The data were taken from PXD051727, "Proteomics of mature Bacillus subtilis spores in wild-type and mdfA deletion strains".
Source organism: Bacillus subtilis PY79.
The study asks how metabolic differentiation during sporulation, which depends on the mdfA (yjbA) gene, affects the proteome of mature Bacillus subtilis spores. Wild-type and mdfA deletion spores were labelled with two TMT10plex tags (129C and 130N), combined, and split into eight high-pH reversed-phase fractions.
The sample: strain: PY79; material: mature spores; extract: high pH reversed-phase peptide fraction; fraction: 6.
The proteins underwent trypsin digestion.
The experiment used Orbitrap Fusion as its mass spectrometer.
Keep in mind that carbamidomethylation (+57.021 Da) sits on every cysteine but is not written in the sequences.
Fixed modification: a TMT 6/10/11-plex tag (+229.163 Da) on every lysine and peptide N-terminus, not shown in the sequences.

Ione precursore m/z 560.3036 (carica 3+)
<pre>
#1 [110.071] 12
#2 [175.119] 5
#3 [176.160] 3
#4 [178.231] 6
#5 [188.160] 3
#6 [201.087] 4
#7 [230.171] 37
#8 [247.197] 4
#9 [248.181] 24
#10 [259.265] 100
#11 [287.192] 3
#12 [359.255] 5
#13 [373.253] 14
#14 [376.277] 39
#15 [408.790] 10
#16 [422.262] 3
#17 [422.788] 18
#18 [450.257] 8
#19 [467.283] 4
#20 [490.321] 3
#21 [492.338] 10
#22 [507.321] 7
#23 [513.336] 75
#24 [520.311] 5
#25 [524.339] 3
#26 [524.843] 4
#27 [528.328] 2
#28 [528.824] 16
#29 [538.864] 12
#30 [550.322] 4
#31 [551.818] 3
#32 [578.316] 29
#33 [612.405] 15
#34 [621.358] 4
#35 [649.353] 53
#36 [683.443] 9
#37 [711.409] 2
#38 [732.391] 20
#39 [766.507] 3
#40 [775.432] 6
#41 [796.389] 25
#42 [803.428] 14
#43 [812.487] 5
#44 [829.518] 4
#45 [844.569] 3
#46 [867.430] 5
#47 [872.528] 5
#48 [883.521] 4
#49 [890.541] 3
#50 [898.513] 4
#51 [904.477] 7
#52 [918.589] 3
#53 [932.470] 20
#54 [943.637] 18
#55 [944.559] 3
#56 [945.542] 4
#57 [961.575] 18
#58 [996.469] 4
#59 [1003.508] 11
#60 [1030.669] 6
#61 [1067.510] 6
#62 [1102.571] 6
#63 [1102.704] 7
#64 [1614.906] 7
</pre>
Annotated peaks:
376.277  y1
513.336  y2
612.405  y3
683.443  y4
812.487  y5
883.521  y6
287.192  b1
450.257  b2
578.316  b3
649.353  b4
796.389  b5
867.430  b6
996.469  b7
1067.510  b8
732.391  b5-64
803.428  b6-64
932.470  b7-64
1003.508  b8-64
1102.571  b9-64
422.262  a2
550.322  a3
621.358  a4
110.071  H immonium
230.171  tag ion
Peptide candidates: {"GYQAM[+15.9949]AEAVHK": "99%"}
PTMs: oxidation on M5; Formula: C68[13C]8H121N17[15N]2O21S; Theoretical neutral mass: 1677.8914 Da; Protein match: Spore germination lipase LipC (lipC, P42969); Residues: 194-204; Protein's organism: Bacillus subtilis; Precursor neutral mass: 1677.889 Da; Order not fixed by the main ion series: none